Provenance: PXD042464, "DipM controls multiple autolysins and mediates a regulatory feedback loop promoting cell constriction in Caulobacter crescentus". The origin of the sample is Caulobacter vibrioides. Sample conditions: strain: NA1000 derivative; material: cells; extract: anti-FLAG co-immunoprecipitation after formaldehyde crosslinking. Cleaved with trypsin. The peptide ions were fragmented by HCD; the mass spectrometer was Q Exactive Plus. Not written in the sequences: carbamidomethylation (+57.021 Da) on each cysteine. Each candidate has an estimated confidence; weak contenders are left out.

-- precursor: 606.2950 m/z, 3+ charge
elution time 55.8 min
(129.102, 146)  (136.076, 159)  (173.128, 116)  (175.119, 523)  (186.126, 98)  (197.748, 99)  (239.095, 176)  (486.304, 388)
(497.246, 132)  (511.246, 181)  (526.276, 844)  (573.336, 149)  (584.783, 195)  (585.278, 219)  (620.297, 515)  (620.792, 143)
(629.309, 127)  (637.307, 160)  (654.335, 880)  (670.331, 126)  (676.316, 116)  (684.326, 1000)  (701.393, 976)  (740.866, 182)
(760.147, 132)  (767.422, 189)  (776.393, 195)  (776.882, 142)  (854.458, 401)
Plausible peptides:
1. MEKDPAGSFSLQGFFR - 90%
PTMs: none
Formula: C82H121N21O24S
Intensity explained: 34%
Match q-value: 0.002
From protein: Patatin family phospholipase domain protein (CCNA_03602, A0A0H3CCM4)
Residues: 1-16
Peaks accounted for:
(129.102, 146) [?]  (136.076, 159) [?]  (173.128, 116) [?]  (175.119, 523) [y1]  (186.126, 98) [?]  (197.748, 99) [?]  (239.095, 176) [?]  (486.304, 388) [?]
(497.246, 132) [?]  (511.246, 181) [?]  (526.276, 844) [y4]  (573.336, 149) [?]  (584.783, 195) [?]  (585.278, 219) [?]  (620.297, 515) [?]  (620.792, 143) [?]
(629.309, 127) [?]  (637.307, 160) [y5-NH3]  (654.335, 880) [y5]  (670.331, 126) [?]  (676.316, 116) [?]  (684.326, 1000) [?]  (701.393, 976) [?]  (740.866, 182) [?]
(760.147, 132) [?]  (767.422, 189) [y6]  (776.393, 195) [?]  (776.882, 142) [?]  (854.458, 401) [y7]